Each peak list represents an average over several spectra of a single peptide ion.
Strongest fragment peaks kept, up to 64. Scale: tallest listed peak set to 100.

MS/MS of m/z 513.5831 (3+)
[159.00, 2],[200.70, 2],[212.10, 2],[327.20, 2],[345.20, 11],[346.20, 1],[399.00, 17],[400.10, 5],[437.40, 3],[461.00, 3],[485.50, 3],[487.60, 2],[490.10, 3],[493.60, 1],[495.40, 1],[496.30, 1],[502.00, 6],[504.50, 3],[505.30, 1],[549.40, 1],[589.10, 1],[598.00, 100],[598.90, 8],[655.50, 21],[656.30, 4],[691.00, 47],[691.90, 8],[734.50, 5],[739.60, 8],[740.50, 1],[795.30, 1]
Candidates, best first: {"ASADPQGNPWDPKR": "99%"}
Modified residues: none | Calculated monoisotopic mass: 1537.7274 Da | Explained intensity: 78% | Cleavages seen: 5 of 13 | Protein: Formate dehydrogenase-O major subunit (fdoG, P32176) | Residues the ladder does not order: P5-Q6, G7-R14
Annotation: 485.50 (y8++), 598.00 (y10++), 399.00 (y10+++), 655.50 (y11++), 437.40 (y11+++), 691.00 (y12++), 461.00 (y12+++), 734.50 (y13++), 490.10 (y13+++), 345.20 (b4), 212.10 (b3-H2O)

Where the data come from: Species of origin: Escherichia coli. Peptides were fragmented with CID. Low-resolution MS/MS; allow 0.5 m/z on fragment masses.